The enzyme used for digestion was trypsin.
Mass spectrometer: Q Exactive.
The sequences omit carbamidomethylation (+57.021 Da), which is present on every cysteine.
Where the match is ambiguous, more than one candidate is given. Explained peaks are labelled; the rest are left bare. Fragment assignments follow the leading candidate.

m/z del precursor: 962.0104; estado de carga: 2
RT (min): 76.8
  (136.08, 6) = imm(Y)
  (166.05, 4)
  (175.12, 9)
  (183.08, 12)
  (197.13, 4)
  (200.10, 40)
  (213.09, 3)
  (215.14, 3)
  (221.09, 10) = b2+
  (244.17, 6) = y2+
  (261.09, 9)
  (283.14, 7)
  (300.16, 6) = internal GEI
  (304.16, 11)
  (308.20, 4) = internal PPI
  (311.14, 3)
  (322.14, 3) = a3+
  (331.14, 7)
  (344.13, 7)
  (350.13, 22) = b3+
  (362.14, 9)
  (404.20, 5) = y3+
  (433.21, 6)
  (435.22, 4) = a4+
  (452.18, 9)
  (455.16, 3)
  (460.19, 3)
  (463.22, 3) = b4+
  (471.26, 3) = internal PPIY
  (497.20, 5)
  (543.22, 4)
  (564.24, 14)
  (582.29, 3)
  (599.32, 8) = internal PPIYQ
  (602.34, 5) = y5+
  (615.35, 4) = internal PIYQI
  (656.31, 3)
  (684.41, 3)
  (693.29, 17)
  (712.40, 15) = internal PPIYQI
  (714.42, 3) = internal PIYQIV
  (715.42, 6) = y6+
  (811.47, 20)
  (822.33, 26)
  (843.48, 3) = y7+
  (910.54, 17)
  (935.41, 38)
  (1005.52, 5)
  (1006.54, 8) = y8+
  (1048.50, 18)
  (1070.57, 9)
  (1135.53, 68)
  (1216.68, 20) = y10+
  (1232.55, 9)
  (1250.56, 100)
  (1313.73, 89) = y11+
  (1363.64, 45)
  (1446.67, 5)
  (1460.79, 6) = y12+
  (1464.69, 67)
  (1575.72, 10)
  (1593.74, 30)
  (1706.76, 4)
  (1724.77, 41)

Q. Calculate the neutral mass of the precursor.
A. Result 1922.006 Da; calc: (m/z − 1.00728) × 2.

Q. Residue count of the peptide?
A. Length: 16 residues.

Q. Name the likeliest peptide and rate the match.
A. YGEIFPPIYQIVVCPK (confidence 0.99)
Likely also present: AQMETIDSLLEEMEER (2+), giving y1+ 175.12, b2+ 200.10, y2+ 304.16, b3+ 331.14, y3+ 433.21, b4+ 460.19, y4+ 564.24, y5+ 693.29, y6+ 822.33, y7+ 935.41, y8+ 1048.50, y9+ 1135.53, y10+ 1250.56, y11+ 1363.64, y12+ 1464.69, y13+ 1593.74, y14+ 1724.77